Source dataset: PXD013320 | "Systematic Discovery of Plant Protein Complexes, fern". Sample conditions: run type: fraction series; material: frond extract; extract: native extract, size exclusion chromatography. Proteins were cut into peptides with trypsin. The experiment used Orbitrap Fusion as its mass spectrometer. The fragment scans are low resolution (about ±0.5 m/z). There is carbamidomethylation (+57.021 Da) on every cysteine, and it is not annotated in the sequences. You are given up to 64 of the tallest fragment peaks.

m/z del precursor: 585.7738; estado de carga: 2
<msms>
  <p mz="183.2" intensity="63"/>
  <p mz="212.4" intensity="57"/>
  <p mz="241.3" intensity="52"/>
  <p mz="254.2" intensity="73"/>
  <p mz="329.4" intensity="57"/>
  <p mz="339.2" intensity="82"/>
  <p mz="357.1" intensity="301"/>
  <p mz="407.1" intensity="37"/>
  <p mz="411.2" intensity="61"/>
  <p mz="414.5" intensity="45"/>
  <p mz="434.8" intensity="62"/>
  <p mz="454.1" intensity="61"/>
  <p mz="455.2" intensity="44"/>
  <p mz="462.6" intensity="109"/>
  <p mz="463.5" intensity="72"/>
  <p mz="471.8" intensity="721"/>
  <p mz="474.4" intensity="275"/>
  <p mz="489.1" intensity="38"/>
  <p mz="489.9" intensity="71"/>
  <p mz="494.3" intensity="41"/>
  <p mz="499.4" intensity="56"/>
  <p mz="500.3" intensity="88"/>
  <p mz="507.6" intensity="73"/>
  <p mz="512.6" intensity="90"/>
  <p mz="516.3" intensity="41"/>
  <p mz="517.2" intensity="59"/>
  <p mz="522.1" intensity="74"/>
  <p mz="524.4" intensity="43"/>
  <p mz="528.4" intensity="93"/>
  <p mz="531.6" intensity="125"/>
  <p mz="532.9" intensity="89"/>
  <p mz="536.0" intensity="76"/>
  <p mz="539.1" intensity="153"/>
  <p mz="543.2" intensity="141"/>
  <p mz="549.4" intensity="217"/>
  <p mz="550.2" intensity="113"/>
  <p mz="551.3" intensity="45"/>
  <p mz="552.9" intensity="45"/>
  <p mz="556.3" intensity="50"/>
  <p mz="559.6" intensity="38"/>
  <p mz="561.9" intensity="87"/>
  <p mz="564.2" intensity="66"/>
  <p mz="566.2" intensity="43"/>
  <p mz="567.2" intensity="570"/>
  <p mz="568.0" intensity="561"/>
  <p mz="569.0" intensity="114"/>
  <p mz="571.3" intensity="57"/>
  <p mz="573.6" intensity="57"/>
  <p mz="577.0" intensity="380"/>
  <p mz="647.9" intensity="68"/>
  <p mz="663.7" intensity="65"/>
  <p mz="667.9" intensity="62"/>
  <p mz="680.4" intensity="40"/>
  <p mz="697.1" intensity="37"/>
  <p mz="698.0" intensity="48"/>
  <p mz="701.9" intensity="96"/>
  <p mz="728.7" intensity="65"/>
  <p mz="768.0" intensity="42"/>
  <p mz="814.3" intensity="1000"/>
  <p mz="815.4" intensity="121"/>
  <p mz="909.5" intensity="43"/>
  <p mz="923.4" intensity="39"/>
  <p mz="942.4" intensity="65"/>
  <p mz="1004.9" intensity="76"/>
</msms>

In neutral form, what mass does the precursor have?
First m/z − 1.00728, then × 2: 1169.533 Da.

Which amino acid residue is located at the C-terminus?
Arginine, written R.

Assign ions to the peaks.
339.2 is b3-H2O, 357.1 is b3, 454.1 is b4, 471.8 is y8++, 474.4 is y4, 566.2 is b5-NH3, 571.3 is y5-NH3, 577.0 is precursor-H2O++, 680.4 is b6-NH3, 814.3 is y7, 815.4 is y7 iso1, 909.5 is b8, 942.4 is y8

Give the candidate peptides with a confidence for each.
{"VEQPENPDSR": 0.99}